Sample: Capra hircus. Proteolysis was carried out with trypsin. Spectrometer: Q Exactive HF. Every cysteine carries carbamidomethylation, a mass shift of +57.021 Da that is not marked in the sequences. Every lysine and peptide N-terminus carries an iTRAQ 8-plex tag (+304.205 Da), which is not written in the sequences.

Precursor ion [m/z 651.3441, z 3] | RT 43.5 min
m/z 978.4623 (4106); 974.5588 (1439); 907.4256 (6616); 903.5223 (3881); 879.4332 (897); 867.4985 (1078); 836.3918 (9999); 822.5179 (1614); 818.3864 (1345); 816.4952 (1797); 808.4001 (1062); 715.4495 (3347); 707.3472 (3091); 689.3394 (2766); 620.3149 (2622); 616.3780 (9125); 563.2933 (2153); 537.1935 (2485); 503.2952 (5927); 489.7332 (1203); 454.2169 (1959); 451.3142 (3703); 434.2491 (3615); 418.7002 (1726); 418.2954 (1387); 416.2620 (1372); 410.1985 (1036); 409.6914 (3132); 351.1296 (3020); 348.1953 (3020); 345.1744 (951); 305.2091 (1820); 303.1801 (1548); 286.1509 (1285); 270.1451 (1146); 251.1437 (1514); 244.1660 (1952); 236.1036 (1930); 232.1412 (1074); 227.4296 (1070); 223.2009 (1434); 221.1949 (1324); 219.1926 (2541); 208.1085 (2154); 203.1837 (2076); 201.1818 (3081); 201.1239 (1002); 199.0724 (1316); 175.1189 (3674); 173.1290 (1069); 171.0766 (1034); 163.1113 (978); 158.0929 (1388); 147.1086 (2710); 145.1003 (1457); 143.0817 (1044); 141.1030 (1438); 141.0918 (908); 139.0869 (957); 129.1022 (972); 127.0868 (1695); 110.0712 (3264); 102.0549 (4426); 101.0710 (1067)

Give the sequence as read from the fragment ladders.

Charge 3+ and m/z 651.3441 put the neutral mass of the precursor at 1951.010 Da.

y-ion ladder, read starting at the C-terminus, from H2O plus a proton (19.018):
y1 175.1189: +156.1011 = R
y2 232.1412: +57.0223 = G
y3 303.1801: +71.0389 = A
y4 416.2620: +113.0819 = L/I
y5 503.2952: +87.0332 = S
y6 616.3780: +113.0828 = L/I
y7 715.4495: +99.0715 = V
y8 816.4952: +101.0457 = T
y9 903.5223: +87.0271 = S
y10 974.5588: +71.0365 = A
From: last y ion; to: whole peptide (MH+); difference: 977.46 = a gap that this step does not resolve

Start at 1.007 (a proton) and follow the b series from the N-terminus:
b1 434.2491: +433.2418 = E with the terminal +304.21
b2 563.2933: +129.0442 = E
b3 620.3149: +57.0216 = G
b4 707.3472: +87.0323 = S
b5 836.3918: +129.0446 = E
b6 907.4256: +71.0338 = A
b7 978.4623: +71.0367 = A

Match = EEGSEAAASTVISIAGR, mass (calc.) = 1951.017 Da. The steps do not tell L from I, so the letters chosen there are not shown by the ladders.

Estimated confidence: 0.99
Peak annotations:
m/z 175.1189: y1
m/z 232.1412: y2
m/z 303.1801: y3
m/z 416.2620: y4
m/z 503.2952: y5
m/z 616.3780: y6
m/z 715.4495: y7
m/z 816.4952: y8
m/z 903.5223: y9
m/z 974.5588: y10
m/z 434.2491: b1
m/z 563.2933: b2
m/z 620.3149: b3
m/z 707.3472: b4
m/z 836.3918: b5
m/z 907.4256: b6
m/z 978.4623: b7
m/z 158.0929: y1-NH3
m/z 286.1509: y3-NH3
m/z 689.3394: b4-H2O
m/z 818.3864: b5-H2O
m/z 808.4001: a5
m/z 879.4332: a6
m/z 143.0817: internal-AA
m/z 173.1290: internal-TV-CO
m/z 201.1239: internal-TV
m/z 102.0549: E immonium
m/z 305.2091: tag ion